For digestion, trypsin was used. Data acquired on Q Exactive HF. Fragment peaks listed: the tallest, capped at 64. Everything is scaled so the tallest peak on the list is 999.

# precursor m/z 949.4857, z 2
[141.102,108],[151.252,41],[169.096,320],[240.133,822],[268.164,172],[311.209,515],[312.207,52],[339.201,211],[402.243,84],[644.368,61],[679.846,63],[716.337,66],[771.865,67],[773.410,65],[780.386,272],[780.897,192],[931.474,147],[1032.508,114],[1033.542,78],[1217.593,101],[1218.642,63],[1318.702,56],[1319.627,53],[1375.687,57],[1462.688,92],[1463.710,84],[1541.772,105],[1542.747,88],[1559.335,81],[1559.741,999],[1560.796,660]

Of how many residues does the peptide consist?
Peptide length = 19 residues.

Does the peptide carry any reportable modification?
None to report.

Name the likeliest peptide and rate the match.
* APAVPSGTGQTSAELEVQR 99%

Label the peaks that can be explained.
402.243 [y3], 644.368 [y5], 773.410 [y6], 931.474 [y8], 1032.508 [y9], 1217.593 [y11], 1375.687 [y13], 1462.688 [y14], 1559.741 [y15], 780.386 [y15²⁺], 169.096 [b2], 240.133 [b3], 339.201 [b4], 1541.772 [y15-H2O], 1542.747 [y15-NH3], 771.865 [y15-NH3²⁺], 141.102 [a2], 268.164 [internal PAV]

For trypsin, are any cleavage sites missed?
Missed cleavages: none.